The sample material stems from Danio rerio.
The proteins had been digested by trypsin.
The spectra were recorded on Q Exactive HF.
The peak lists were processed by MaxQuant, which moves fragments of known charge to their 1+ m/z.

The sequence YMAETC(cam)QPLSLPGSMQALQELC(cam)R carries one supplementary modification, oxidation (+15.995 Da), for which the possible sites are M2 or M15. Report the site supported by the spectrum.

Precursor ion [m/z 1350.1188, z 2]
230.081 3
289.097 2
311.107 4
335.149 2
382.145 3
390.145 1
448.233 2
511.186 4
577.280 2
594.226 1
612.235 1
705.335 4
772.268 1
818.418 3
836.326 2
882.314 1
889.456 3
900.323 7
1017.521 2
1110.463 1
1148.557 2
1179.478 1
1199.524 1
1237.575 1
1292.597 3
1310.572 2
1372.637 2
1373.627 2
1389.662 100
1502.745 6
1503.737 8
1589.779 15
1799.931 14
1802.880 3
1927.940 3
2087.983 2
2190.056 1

The observation of y12 at 1389.662, y14 at 1589.779 and y16 at 1799.931 is consistent with M2 and inconsistent with M15. Site assignment: M2 (YM(ox)AETC(cam)QPLSLPGSMQALQELC(cam)R).

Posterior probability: 99%
What each peak is:
* 335.149 = y2 +C(cam)R
* 448.233 = y3 +L
* 577.280 = y4 +E
* 705.335 = y5 +Q
* 818.418 = y6 +L
* 889.456 = y7 +A
* 1017.521 = y8 +Q
* 1148.557 = y9 +M
* 1292.597 = y11 +GS
* 1389.662 = y12 +P
* 1502.745 = y13 +L
* 1589.779 = y14 +S
* 1799.931 = y16 +PL
* 2087.983 = y18 +C(cam)Q
* 311.107 = b2 +YM(ox)
* 382.145 = b3 +A
* 511.186 = b4 +E
* 612.235 = b5 +T
* 772.268 = b6 +C(cam)
* 900.323 = b7 +Q
* 1110.463 = b9 +PL
* 1310.572 = b11 +SL
* 1372.637 = y12-NH3
* 594.226 = b5-H2O
* 836.326 = b7-CH4SO
* 882.314 = b7-H2O
* 1179.478 = b10-H2O
* 289.097 = int. C(cam)Q
* 390.145 = int. TC(cam)Q
* 1503.737 = y13 isotope